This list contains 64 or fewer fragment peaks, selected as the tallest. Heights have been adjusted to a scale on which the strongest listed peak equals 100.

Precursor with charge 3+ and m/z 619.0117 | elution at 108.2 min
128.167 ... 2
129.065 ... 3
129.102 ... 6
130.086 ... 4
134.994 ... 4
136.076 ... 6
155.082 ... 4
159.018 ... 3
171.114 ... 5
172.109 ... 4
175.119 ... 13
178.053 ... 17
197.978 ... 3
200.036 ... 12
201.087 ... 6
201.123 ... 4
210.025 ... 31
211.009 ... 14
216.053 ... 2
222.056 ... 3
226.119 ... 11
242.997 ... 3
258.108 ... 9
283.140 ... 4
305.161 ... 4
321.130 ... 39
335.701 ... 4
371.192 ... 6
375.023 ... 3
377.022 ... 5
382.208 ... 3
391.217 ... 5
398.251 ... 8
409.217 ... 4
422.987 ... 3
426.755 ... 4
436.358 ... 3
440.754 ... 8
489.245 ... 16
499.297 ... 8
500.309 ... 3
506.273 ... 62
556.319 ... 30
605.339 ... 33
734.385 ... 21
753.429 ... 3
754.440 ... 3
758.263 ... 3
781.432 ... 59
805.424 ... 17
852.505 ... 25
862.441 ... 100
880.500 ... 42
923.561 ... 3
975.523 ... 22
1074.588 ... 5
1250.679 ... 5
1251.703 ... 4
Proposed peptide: ARGITGPQVLGAEVPSFR (prob. 99%)
Modified residues: none
Molecular formula: C82H135N25O24
Monoisotopic mass: 1854.0112 Da
Precursor mass error: +1.1 ppm
Share of listed intensity explained: 73%
Bonds covered: 12 of 17
Protein: Complex 1 LYR protein domain-containing protein (LtaPh_3329400, A0A640KWZ1)
Location: 14-31
Species: Leishmania tarentolae
Cleavage: one end was not made by the enzyme
Residues whose order the peaks leave open: A1-I4, P7-Q8, S16-F17
Fragment annotation:
128.167 ... 2 (?)
129.065 ... 3 (int GA)
129.102 ... 6 (?)
130.086 ... 4 (?)
134.994 ... 4 (?)
136.076 ... 6 (?)
155.082 ... 4 (int GP)
159.018 ... 3 (?)
171.114 ... 5 (int GI)
172.109 ... 4 (?)
175.119 ... 13 (y1)
178.053 ... 17 (?)
197.978 ... 3 (?)
200.036 ... 12 (?)
201.087 ... 6 (int AE)
201.123 ... 4 (?)
210.025 ... 31 (?)
211.009 ... 14 (?)
216.053 ... 2 (?)
222.056 ... 3 (?)
226.119 ... 11 (int PQ)
242.997 ... 3 (?)
258.108 ... 9 (int GAE)
283.140 ... 4 (int GPQ)
305.161 ... 4 (y2-NH3)
321.130 ... 39 (?)
335.701 ... 4 (?)
371.192 ... 6 (int LGAE)
375.023 ... 3 (?)
377.022 ... 5 (?)
382.208 ... 3 (b8-H2O++)
391.217 ... 5 (b8++)
398.251 ... 8 (b4)
409.217 ... 4 (y3)
422.987 ... 3 (?)
426.755 ... 4 (?)
436.358 ... 3 (?)
440.754 ... 8 (b9++)
489.245 ... 16 (y4-NH3)
499.297 ... 8 (b5)
500.309 ... 3 (?)
506.273 ... 62 (y4)
556.319 ... 30 (b6)
605.339 ... 33 (y5)
734.385 ... 21 (y6)
753.429 ... 3 (?)
754.440 ... 3 (?)
758.263 ... 3 (?)
781.432 ... 59 (b8)
805.424 ... 17 (y7)
852.505 ... 25 (a9)
862.441 ... 100 (y8)
880.500 ... 42 (b9)
923.561 ... 3 (?)
975.523 ... 22 (y9)
1074.588 ... 5 (y10)
1250.679 ... 5 (b13)
1251.703 ... 4 (?)

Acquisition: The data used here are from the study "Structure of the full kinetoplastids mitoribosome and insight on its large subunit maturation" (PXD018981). Organisms in this study: Leishmania tarentolae and Trypanosoma cruzi cruzi. The protease used was trypsin. Which instrument and fragmentation? Q Exactive and HCD.